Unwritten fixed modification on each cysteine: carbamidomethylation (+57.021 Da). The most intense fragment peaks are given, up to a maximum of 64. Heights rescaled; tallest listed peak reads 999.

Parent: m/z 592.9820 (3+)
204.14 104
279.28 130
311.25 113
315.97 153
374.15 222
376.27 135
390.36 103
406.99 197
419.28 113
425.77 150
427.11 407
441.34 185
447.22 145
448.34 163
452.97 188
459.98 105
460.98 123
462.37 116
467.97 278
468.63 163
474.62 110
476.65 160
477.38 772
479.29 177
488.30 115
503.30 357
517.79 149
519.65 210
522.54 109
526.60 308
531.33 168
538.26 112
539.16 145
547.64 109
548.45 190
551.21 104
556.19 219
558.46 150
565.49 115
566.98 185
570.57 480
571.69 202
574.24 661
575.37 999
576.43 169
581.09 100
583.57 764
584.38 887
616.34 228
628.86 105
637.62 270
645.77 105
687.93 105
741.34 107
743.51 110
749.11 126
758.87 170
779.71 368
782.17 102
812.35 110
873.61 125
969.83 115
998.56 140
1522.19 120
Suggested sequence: TVQMAPLAADYIENLK (99%)
Chemical formula: C79H129N19O25S | Calculated mass: 1775.9128 Da | Error: +6.4 ppm | Intensity explained: 23% | Cleavages seen: 8 of 15 | Protein's organism: Anaerotignum neopropionicum
Labelled peaks: 311.25 (b(3)-H2O), 374.15 (y(3)), 390.36 (y(6)^2), 406.99 (b(8)^2), 503.30 (y(4)), 531.33 (b(5)), 575.37 (y(10)^2), 616.34 (y(5)), 628.86 (b(12)-H2O^2), 741.34 (b(7)), 779.71 (y(6)), 812.35 (b(8)), 998.56 (b(10))

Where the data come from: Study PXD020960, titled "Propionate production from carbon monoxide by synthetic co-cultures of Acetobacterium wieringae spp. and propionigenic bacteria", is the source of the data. Organisms in this study: Acetobacterium wieringae and Anaerotignum neopropionicum DSM 3847. Protease used: trypsin. The instrument was LTQ Orbitrap, and the fragmentation method was CID. Fragment m/z values are accurate only to about 0.5.